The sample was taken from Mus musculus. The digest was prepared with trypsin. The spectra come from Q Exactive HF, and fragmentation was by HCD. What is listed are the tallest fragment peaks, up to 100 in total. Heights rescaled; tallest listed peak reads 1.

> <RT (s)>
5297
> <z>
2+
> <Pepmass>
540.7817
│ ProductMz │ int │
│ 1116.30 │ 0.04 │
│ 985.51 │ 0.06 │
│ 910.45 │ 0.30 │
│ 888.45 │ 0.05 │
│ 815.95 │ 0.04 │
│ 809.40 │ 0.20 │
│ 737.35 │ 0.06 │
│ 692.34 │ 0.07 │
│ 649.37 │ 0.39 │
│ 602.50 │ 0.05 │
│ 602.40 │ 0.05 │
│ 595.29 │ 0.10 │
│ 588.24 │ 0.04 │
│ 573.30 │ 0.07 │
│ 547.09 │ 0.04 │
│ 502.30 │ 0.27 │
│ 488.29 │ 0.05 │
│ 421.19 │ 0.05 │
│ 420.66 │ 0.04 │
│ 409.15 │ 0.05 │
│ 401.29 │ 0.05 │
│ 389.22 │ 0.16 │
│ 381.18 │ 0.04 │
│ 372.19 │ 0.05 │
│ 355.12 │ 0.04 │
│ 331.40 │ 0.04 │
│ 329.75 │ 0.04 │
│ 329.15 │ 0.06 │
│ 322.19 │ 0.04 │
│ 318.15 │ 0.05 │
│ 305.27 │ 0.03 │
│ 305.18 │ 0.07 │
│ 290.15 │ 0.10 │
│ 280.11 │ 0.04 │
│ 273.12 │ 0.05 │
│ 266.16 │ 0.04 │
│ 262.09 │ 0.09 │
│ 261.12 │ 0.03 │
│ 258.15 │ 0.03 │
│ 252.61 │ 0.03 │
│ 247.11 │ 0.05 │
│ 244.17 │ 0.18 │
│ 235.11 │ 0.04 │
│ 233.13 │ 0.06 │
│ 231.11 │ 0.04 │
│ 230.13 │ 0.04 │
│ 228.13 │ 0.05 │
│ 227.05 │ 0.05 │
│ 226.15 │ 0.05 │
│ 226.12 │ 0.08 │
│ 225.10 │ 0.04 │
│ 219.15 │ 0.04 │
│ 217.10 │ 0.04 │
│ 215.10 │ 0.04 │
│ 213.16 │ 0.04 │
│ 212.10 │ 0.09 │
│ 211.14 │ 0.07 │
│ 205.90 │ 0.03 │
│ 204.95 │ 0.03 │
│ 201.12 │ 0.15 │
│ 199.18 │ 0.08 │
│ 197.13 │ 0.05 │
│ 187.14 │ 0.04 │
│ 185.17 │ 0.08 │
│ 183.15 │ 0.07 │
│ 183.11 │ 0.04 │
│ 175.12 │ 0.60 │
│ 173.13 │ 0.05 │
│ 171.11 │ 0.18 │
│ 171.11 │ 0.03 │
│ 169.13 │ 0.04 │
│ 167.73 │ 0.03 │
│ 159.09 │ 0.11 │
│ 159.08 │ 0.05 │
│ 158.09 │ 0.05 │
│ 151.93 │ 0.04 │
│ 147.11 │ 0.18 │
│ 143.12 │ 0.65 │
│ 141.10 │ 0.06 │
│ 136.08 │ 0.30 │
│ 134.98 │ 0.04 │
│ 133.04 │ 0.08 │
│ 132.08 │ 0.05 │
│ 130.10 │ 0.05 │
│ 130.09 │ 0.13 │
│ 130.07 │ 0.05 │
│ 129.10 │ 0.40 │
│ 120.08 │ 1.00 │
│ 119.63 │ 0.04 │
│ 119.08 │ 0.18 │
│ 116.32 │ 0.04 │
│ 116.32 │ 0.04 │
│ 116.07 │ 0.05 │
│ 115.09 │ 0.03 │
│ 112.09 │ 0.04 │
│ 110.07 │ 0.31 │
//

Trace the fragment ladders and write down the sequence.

Taking the precursor at m/z 540.7817 with its charge of 2+, we get a neutral mass of 1079.549 Da.

y ions in order from the C-terminus, measured from water plus a proton (19.018):
y1 175.12: +156.10 = R
y2 290.15: +115.03 = D
y3 389.22: +99.07 = V
y4 502.30: +113.08 = L/I
y5 649.37: +147.07 = F
y6 809.40: +160.03 = C(+57.02)
y7 910.45: +101.05 = T
End of the y ladder to MH+: 170.11 = a gap that may be A + V, or G + L/I (this step gives no order)

b ladder, read from the N-terminal end, beginning with a proton (1.007):
b2 171.11: +170.10 = a gap that may be A + V, or G + L/I (this step gives no order)
b? 692.34: +521.23 = unidentified residues
Subtracting water and the last b ion from MH+: 370.21 = unidentified residues

Together the steps give <gap 170.10>TC[+57.0215]FLVDR, with each open stretch written as its mass. Mass does not tell L from I, so L stands for either.

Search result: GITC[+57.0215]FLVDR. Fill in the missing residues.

GI accounts for the 170.10 gap (calc. 170.106).
Total: 1079.543 Da calculated, 1079.549 Da from the precursor.

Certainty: confident
Marked peaks: imm(R-NH3) (112.09), imm(F) (120.08), imm(C(cam)) (133.04), a_2 (143.12), y_1-NH3 (158.09), b_2 (171.11), y_1 (175.12), internal-LV-CO (185.17), internal-LV (213.16), internal-VD (215.10), a_3 (244.17), internal-TC[+57.0215] (262.09), y_2-NH3 (273.12), y_2 (290.15), y_3-NH3 (372.19), y_3 (389.22), internal-TC[+57.0215]F (409.15), internal-C[+57.0215]FL (421.19), y_4 (502.30), y_5 (649.37), b_6 (692.34), y_6 (809.40), y_7 (910.45)